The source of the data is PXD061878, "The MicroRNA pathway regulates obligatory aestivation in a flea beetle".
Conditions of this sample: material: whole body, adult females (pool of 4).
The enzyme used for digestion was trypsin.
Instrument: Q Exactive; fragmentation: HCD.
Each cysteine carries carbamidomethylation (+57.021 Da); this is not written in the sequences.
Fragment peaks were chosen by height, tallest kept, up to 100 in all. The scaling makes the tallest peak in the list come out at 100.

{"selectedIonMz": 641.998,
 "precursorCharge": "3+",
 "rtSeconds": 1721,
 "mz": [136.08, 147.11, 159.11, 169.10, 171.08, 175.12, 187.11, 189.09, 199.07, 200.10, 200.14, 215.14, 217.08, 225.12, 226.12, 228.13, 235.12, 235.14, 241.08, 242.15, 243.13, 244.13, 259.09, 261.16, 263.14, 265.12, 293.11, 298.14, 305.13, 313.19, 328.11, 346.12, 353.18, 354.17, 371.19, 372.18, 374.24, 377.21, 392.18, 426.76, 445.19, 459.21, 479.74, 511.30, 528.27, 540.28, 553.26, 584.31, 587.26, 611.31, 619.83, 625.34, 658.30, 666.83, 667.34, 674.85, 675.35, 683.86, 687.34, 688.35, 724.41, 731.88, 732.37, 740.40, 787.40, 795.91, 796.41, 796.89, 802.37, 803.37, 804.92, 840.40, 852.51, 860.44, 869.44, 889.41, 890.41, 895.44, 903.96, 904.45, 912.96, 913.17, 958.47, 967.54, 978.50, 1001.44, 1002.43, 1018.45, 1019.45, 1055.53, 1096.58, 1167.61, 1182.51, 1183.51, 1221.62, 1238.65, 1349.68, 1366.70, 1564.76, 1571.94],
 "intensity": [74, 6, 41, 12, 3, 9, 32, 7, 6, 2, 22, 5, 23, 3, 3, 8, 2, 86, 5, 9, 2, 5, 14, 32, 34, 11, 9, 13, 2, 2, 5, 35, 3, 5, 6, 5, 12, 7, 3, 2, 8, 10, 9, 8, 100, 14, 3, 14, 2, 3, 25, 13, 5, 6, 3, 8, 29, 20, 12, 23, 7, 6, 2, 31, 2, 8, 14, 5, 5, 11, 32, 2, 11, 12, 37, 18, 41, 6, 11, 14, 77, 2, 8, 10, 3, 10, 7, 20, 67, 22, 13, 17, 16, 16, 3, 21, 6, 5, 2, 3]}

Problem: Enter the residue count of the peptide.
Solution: The peptide is 17 residues long.

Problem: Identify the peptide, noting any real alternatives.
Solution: VSEELQAAEDKVNHLNK, probability 0.99

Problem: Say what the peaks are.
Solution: 912.96 y16^2+ | 159.11 a2 | 869.44 y15^2+ | 346.12 int SEE | 261.16 y2 | 804.92 y14^2+ | 187.11 b2 | 740.40 y13^2+ | 675.35 y12-17^2+ | 619.83 y11^2+ | 217.08 int SE | 200.14 int LN-28 | 1238.65 y11 | 683.86 y12^2+ | 1167.61 y10 | 904.45 y16-17^2+ | 584.31 y10^2+ | 796.41 y14-17^2+ | 259.09 int EE | 1096.58 y9 | 298.14 b3-18 | 625.34 y5 | 374.24 y3 | 860.44 y15-18^2+ | 169.10 b2-18 | 903.96 y16-18^2+ | 852.51 y7 | 459.21 int SEEL | 967.54 y8 | 242.15 int LQ | 674.85 y12-18^2+ | 511.30 y4 | 445.19 b4 | 795.91 y14-18^2+ | 228.13 int LN | 189.09 int SE-28 | 724.41 y6 | 731.88 y13-17^2+ | 199.07 int SE-18 | 371.19 int ELQ | 147.11 y1 | 1349.68 y12-17 | 354.17 int EEL-18 | 328.11 int SEE-18 | 1366.70 y12 | 244.13 y2-17 | 372.18 int EEL | 215.14 int EL-28 | 241.08 int EE-18 | 1221.62 y11-17 | 353.18 int ELQ-18 | 225.12 int EL-18 | 611.31 y11-17^2+ | 313.19 int LQA | 426.76 y7^2+ | 200.10 int QA | 243.13 int EL

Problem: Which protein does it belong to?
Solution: Myosin heavy chain, muscle (PSYICH_LOCUS1747, A0A9P0CBR1), residues 1003 to 1019.

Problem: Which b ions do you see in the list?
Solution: b2 and b4.